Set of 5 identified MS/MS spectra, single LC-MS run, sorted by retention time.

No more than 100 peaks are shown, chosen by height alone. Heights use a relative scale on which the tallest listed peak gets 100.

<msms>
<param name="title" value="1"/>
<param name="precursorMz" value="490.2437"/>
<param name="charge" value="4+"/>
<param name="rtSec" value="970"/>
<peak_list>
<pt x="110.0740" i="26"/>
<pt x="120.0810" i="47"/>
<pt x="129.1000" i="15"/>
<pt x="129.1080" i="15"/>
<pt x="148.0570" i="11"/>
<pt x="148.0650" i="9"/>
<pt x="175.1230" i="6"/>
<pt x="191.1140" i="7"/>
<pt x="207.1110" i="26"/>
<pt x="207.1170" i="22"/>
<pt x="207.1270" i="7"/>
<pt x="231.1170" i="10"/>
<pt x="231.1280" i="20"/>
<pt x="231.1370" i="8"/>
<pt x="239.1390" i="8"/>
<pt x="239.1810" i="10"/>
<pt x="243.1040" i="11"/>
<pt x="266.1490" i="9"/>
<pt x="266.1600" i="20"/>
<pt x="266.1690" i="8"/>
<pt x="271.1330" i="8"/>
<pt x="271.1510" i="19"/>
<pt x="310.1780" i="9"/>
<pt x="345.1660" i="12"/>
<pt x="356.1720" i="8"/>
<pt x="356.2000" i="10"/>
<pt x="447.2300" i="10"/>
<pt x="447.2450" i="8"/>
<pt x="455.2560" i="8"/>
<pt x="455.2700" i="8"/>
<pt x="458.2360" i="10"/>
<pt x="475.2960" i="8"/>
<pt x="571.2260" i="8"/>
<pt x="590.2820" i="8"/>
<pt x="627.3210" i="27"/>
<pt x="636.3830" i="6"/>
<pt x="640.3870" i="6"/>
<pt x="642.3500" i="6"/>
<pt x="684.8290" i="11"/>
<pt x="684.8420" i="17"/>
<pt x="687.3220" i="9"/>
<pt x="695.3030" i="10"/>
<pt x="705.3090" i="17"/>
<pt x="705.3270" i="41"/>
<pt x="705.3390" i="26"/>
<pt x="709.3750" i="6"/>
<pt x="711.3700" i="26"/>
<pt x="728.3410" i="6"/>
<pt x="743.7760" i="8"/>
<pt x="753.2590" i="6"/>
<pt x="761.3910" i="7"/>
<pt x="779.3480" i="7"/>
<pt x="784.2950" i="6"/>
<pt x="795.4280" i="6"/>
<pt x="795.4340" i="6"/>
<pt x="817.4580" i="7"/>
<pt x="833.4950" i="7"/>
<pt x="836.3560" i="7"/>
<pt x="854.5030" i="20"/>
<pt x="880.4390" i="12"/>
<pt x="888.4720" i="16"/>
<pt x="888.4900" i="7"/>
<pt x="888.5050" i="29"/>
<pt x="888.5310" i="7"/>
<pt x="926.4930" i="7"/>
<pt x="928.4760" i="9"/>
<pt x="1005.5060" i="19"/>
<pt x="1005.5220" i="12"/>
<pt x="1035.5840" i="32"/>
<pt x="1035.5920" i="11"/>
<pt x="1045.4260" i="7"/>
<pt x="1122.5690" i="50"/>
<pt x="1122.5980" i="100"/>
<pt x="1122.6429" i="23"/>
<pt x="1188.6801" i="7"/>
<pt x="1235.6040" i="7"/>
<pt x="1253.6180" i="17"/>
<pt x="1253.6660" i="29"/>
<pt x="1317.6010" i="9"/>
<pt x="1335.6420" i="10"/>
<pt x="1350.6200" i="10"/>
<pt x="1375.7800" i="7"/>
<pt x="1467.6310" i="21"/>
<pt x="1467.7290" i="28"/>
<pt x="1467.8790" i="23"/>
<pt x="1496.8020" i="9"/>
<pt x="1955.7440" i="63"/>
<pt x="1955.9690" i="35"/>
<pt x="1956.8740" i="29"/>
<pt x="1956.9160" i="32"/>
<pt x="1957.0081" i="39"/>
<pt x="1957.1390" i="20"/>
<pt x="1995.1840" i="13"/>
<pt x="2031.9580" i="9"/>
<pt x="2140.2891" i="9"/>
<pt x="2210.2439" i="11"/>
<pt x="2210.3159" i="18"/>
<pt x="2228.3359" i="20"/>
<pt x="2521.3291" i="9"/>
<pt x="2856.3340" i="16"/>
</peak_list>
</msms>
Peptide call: LNQFSDMSFAEIKHKY
How sure: near certain
Elemental formula: C89H132N22O26S | Calculated mass: 1956.9404 Da | Intensity explained: 23% | Bonds covered: 8 of 15
Marked peaks: 310.1780 is y2 | 447.2300 is y3 | 817.4580 is y6 | 888.4900 is y7 | 1122.5980 is y9 | 1253.6180 is y10 | 627.3210 is y10^2 | 684.8290 is y11^2 | 728.3410 is y12^2 | 590.2820 is b5 | 705.3270 is b6 | 836.3560 is b7 | 1235.6040 is y10-H2O | 1350.6200 is y11-H2O | 687.3220 is b6-H2O | 880.4390 is b15-NH3^2 | 110.0740 is immonium H | 120.0810 is immonium F

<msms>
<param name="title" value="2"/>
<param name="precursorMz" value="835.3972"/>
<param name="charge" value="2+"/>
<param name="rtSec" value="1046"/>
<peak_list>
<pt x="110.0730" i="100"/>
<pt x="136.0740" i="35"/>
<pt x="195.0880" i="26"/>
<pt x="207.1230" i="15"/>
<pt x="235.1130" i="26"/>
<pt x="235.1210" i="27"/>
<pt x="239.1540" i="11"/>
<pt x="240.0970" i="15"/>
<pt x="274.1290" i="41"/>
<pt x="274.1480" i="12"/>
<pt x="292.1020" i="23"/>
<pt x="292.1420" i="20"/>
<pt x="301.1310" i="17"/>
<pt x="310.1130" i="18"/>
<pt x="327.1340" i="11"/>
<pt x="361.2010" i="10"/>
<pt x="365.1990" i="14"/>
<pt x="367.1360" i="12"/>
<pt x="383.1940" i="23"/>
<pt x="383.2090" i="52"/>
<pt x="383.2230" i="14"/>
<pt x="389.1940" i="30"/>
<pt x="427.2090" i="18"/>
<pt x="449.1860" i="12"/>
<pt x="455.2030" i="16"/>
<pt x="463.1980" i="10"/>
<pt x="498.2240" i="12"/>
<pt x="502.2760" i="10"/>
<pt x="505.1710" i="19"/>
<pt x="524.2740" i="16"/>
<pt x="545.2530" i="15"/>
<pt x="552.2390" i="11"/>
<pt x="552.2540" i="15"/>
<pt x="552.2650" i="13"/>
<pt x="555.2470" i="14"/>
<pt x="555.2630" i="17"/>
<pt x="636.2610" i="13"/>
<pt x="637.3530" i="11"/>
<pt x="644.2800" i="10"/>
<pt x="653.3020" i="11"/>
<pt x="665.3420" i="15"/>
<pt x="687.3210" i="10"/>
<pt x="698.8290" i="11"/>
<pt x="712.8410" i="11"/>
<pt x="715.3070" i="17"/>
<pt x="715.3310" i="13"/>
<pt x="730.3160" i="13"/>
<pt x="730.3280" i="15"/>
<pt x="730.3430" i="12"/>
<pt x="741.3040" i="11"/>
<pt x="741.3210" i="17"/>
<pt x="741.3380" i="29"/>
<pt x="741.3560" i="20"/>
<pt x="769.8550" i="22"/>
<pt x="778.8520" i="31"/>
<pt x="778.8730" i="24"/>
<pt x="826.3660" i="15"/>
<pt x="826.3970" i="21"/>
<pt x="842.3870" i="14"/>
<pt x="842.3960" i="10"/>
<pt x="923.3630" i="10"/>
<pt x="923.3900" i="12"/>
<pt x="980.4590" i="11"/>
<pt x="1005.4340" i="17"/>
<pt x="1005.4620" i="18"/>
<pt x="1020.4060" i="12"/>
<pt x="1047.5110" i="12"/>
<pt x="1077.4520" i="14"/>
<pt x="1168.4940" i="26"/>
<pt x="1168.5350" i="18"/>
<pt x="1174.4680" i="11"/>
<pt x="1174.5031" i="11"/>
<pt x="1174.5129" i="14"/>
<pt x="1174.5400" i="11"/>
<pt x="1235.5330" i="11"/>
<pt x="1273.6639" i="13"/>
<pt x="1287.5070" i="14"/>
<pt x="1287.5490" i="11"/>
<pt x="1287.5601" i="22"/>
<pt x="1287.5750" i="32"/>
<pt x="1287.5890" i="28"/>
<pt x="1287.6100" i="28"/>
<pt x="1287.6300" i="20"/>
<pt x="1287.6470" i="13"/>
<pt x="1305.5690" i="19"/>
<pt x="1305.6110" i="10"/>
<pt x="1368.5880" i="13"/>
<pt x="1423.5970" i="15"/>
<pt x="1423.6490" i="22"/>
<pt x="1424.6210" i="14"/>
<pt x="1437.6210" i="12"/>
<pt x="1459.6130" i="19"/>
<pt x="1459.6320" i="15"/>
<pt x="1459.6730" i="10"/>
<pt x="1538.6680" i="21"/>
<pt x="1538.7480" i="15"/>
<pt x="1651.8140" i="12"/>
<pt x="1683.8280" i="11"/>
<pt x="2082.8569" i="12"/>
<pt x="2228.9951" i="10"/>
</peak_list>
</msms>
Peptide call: LPGPHYYTWGDHGGI
How sure: near certain
Elemental formula: C79H104N20O21 | Calculated mass: 1668.7685 Da | Intensity explained: 37% | Bonds covered: 12 of 14
Marked peaks: 383.2090 is y4 | 498.2240 is y5 | 555.2470 is y6 | 741.3380 is y7 | 842.3870 is y8 | 1005.4340 is y9 | 1168.4940 is y10 | 1305.5690 is y11 | 1459.6320 is y13 | 730.3280 is y13^2 | 778.8520 is y14^2 | 502.2760 is b5 | 665.3420 is b6 | 1287.5750 is b11 | 1424.6210 is b12 | 1538.6680 is b14 | 769.8550 is b14^2 | 1287.5490 is y11-H2O | 644.2800 is y11-H2O^2 | 826.3970 is precursor-H2O^2 | 292.1420 is int. GPH | 310.1130 is int. GDH | 367.1360 is int. GDHG | 389.1940 is int. PGPH | 455.2030 is int. GPHY | 552.2540 is int. PGPHY | 110.0730 is immonium H | 136.0740 is immonium Y

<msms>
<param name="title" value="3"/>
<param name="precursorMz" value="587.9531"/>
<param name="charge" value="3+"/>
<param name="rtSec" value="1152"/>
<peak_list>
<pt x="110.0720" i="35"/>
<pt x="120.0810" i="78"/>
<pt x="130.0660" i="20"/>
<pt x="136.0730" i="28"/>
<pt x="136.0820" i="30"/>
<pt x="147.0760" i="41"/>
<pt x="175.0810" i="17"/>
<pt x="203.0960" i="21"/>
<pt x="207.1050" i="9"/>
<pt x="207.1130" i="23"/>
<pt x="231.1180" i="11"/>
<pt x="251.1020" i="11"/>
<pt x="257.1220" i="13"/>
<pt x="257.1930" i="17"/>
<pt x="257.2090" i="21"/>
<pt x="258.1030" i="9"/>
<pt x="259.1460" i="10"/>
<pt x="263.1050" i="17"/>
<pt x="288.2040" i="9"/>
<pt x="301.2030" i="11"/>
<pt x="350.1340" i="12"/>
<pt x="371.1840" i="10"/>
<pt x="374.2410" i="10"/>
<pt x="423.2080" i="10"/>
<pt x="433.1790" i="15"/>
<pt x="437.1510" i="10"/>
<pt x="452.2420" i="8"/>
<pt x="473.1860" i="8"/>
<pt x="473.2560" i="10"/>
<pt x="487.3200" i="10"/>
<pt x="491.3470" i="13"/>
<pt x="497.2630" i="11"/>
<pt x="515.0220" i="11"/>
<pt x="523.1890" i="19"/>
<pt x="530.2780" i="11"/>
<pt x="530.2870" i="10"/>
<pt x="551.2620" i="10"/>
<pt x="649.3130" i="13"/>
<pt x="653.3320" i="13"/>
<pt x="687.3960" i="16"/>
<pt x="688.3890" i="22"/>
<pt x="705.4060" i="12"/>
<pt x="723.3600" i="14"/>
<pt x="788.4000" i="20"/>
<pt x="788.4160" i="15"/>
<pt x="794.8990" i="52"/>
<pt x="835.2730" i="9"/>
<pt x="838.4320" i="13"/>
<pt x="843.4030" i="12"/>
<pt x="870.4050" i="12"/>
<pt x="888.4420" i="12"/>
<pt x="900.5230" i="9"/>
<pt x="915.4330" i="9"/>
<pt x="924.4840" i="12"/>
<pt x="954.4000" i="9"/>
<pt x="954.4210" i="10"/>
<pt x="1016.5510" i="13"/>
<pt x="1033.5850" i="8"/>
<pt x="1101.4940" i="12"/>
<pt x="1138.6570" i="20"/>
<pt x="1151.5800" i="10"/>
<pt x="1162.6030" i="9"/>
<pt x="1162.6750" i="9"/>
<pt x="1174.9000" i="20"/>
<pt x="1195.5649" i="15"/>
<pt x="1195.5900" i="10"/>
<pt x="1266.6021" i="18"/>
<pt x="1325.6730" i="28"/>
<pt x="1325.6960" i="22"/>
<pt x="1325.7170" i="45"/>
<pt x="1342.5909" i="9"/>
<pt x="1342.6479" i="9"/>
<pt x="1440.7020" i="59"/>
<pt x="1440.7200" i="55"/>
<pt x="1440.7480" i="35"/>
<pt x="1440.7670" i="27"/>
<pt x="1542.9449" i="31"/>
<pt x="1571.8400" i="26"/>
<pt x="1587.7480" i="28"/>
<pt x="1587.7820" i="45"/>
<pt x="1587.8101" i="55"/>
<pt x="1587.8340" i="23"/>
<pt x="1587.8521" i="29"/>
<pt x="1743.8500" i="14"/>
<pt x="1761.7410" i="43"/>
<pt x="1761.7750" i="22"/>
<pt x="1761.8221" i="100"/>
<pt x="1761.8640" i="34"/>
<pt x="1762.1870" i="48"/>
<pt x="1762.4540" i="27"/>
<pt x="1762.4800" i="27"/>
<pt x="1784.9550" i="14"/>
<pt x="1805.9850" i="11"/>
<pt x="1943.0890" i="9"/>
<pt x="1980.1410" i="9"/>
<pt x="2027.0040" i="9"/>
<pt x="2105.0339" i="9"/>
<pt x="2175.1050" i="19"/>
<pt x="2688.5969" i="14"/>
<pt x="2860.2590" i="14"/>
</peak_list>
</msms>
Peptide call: SSFDYEQFRDLQVK
How sure: near certain
Elemental formula: C79H116N20O26 | Calculated mass: 1760.8370 Da | Intensity explained: 16% | Bonds covered: 6 of 13
Marked peaks: 374.2410 is y3 | 487.3200 is y4 | 1033.5850 is y8 | 1325.6960 is y10 | 1440.7200 is y11 | 1587.7820 is y12 | 1016.5510 is y8-NH3 | 147.0760 is a2 | 120.0810 is immonium F | 136.0730 is immonium Y

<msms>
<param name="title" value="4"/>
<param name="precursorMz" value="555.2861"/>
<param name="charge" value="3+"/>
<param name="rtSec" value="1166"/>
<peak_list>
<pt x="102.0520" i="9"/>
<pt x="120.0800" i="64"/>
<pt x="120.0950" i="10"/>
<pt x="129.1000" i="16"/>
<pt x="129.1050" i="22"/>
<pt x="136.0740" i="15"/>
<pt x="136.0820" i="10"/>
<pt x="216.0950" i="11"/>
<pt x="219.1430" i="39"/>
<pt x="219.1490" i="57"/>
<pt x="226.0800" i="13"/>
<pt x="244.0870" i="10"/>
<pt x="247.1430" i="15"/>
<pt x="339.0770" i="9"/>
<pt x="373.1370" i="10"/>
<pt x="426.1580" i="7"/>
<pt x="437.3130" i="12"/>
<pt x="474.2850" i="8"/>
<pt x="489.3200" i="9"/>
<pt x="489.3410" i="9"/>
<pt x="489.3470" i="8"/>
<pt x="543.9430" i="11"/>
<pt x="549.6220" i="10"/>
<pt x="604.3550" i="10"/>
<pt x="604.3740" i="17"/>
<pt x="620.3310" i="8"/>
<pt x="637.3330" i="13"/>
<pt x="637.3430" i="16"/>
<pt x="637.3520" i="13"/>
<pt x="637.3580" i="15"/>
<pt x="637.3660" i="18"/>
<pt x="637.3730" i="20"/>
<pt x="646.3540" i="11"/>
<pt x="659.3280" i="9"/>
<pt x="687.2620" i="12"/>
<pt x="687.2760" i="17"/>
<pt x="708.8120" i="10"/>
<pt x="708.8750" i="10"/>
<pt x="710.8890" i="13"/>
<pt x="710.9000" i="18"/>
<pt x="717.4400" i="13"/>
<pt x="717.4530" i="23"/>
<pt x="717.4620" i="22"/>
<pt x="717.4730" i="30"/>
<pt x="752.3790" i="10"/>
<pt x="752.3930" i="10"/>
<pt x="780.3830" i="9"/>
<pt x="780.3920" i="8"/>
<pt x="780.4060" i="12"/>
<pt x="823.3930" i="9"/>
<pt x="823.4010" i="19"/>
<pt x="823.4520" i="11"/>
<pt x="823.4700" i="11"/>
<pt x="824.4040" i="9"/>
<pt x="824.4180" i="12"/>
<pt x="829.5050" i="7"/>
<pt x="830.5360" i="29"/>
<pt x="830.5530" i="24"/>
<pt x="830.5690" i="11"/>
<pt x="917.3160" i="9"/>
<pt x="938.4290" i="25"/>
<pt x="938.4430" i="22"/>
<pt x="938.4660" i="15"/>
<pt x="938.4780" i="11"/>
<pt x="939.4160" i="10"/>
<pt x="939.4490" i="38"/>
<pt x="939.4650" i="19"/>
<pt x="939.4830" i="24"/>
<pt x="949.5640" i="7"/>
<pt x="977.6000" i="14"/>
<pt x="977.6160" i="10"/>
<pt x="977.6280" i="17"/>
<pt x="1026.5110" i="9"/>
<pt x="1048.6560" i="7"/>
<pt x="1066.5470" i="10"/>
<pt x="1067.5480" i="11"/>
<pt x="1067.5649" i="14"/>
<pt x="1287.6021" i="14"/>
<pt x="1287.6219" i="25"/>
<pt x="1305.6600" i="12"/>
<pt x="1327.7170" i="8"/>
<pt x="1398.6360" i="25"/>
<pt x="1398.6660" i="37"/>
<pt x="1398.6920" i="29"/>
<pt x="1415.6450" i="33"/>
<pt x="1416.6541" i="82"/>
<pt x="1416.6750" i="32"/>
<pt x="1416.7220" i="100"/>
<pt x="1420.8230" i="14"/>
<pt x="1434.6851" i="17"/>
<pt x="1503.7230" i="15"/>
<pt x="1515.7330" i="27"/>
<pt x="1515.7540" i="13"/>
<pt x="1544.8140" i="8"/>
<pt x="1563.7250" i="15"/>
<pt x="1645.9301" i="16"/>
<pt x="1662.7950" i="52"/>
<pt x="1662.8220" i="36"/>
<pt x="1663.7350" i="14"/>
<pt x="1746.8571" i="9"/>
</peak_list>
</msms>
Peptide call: NEEENAFILDTLKK
How sure: very likely
Elemental formula: C73H118N18O26 | Calculated mass: 1662.8465 Da | Intensity explained: 14% | Bonds covered: 8 of 13
Marked peaks: 489.3410 is y4 | 604.3740 is y5 | 717.4530 is y6 | 830.5360 is y7 | 977.6000 is y8 | 1048.6560 is y9 | 710.8890 is y12^2 | 373.1370 is b3 | 687.2620 is b6 | 637.3580 is y11-H2O^2 | 226.0800 is b2-H2O | 216.0950 is a2 | 549.6220 is precursor-NH3^3 | 120.0800 is immonium F

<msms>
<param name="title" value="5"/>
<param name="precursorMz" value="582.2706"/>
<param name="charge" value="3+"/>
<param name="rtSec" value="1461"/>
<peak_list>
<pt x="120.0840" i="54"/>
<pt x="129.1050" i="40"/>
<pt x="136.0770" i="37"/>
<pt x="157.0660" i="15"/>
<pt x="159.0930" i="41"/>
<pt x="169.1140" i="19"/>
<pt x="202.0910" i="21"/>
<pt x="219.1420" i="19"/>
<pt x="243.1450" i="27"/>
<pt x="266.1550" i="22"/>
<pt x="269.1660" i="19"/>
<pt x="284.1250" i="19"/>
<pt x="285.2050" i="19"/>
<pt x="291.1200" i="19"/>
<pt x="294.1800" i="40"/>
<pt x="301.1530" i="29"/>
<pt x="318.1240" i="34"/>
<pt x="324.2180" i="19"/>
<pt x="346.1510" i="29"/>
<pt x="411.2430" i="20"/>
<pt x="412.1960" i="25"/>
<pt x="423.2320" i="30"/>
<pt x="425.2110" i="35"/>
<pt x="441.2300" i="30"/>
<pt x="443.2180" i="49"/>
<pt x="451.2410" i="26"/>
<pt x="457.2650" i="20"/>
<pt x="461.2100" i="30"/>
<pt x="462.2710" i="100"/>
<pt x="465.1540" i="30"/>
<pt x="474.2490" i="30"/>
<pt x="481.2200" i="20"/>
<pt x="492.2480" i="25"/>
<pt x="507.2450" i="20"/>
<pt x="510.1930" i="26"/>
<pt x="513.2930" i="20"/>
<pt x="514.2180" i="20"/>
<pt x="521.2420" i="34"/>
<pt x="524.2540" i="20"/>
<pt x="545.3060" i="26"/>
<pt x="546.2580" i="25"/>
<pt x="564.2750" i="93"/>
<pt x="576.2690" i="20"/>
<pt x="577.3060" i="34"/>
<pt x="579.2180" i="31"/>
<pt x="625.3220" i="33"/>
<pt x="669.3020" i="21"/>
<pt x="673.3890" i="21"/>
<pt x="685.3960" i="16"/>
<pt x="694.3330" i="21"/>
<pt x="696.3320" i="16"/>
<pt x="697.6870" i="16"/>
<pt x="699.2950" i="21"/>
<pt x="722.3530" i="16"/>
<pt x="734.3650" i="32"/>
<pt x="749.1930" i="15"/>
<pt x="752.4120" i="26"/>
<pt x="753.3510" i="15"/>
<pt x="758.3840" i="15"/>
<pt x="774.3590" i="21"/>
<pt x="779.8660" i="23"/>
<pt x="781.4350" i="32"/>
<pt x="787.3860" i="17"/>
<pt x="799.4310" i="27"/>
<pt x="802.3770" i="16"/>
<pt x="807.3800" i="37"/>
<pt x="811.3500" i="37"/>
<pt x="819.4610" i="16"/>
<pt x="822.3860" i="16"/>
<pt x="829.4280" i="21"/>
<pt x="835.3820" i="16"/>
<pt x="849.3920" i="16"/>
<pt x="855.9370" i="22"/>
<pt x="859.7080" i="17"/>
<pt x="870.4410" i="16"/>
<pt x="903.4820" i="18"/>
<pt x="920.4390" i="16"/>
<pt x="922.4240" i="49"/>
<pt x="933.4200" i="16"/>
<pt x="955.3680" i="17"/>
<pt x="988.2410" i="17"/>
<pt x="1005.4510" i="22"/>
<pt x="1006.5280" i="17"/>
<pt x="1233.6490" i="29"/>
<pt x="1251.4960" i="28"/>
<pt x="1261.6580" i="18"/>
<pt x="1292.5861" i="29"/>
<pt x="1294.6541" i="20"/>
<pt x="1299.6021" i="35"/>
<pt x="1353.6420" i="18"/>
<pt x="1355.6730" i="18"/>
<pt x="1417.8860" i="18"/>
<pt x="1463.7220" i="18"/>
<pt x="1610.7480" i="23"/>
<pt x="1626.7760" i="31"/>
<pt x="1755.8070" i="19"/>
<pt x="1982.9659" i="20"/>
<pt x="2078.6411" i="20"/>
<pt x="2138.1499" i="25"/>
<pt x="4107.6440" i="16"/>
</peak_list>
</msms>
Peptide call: ADMVGTFTDTEDPAKF
How sure: very likely
Elemental formula: C76H113N17O28S | Calculated mass: 1743.7662 Da | Intensity explained: 15% | Bonds covered: 6 of 15
Marked peaks: 294.1800 is y2 | 462.2710 is y4 | 577.3060 is y5 | 807.3800 is y7 | 922.4240 is y8 | 779.8660 is y14^2 | 1005.4510 is y9-H2O | 576.2690 is precursor-H2O^3 | 120.0840 is immonium F

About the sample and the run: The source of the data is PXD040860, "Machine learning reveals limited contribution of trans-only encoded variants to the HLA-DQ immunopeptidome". The sample under study is from Homo sapiens. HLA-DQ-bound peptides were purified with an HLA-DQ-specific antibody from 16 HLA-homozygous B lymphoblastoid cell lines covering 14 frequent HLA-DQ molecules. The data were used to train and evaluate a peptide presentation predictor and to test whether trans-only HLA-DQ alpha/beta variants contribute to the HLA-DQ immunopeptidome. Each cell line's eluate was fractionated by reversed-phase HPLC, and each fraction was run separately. Sample conditions: run type: fraction series; strain: IHW09004; material: HLA-homozygous B lymphoblastoid cells; medium: RPMI with 15% fetal bovine serum and sodium pyruvate; extract: HLA-DQ-bound peptides (SPVL3 antibody affinity eluate); fraction: RP-HPLC fraction 22. No enzymatic digestion preceded the measurement of these peptides. For these measurements the instrument was TripleTOF 5600.